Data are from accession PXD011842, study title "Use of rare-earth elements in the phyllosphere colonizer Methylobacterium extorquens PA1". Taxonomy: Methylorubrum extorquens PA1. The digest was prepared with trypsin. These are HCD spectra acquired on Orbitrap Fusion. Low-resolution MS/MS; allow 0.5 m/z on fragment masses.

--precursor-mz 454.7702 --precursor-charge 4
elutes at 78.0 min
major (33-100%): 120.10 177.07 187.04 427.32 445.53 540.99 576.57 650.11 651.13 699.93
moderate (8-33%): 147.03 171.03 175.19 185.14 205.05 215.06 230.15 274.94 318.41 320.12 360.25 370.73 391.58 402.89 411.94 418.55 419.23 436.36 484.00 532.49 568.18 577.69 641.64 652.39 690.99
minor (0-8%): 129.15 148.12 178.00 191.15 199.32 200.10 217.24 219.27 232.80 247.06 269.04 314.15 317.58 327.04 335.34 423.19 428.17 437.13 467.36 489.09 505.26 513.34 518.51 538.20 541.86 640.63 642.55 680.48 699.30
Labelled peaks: 175.19 (y1); 513.34 (y4); 427.32 (y7(2+)); 484.00 (y8(2+)); 540.99 (y9(2+)); 576.57 (y10(2+)); 650.11 (y11(2+)); 699.93 (y12(2+)); 205.05 (b2); 320.12 (b3); 419.23 (b4); 187.04 (b2-H2O); 177.07 (a2); 652.39 (b12(2+) or y5-NH3); 120.10 (imm(F))
Peptide call: GFDVVFANILARPLKR
ID confidence: almost certain
Modifications: none
Elemental formula: C85H138N24O20
Precursor mass error: -0.1 ppm
Bonds covered: 10 of 15
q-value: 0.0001
Protein: Ribosomal protein L11 methyltransferase (prmA, A0AAX3WGF6)
Precursor neutral mass: 1815.052 Da